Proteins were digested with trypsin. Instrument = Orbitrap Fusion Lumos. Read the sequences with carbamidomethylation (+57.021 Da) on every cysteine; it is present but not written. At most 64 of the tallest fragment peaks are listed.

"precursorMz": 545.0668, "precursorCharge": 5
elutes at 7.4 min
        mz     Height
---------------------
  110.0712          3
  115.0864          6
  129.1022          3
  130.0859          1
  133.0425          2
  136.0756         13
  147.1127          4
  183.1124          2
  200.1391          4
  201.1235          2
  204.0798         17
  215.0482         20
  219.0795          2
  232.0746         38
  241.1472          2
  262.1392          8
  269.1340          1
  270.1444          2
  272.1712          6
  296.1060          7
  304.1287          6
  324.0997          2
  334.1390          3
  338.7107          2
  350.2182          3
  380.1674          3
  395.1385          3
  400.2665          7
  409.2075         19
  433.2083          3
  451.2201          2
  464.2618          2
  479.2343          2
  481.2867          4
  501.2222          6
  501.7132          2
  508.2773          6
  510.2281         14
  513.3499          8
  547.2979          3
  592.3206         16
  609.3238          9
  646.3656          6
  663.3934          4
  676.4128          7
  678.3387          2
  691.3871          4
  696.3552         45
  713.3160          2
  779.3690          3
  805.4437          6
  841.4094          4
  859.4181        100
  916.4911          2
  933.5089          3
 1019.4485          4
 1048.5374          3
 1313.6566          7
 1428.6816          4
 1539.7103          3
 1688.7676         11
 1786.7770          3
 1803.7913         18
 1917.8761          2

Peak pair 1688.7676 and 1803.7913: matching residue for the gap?
Difference 115.0237, in line with aspartate (D) (residue mass 115.0269).

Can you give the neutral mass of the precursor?
M = (m/z − 1.00728) × 5 = 2720.298 Da.

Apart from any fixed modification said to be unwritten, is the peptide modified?
No.

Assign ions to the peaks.
y2 at 272.1712, y3 at 400.2665, y4 at 513.3499, y5 at 676.4128, y5^2 at 338.7107, y7 at 933.5089, y8 at 1048.5374, y10 at 1313.6566, y11 at 1428.6816, y12^2 at 779.3690, y13 at 1688.7676, y14 at 1803.7913, b3 at 350.2182, b5 at 464.2618, b6 at 592.3206, b7 at 691.3871, y7-NH3 at 916.4911, y12-H2O at 1539.7103, y14-NH3 at 1786.7770, a7 at 663.3934, HGGQ internal at 380.1674, imm. H at 110.0712, imm. Y at 136.0756

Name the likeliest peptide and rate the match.
LVHGGQVNLDMEDHQDQEYIKPR
Assignment confidence: confident, 99%

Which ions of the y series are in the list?
y2, y3, y4, y5, y7, y8, y10, y11, y12, y13 and y14.

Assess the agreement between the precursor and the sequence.
By calculation the m/z is 545.0668, which means an error of 0.0 ppm.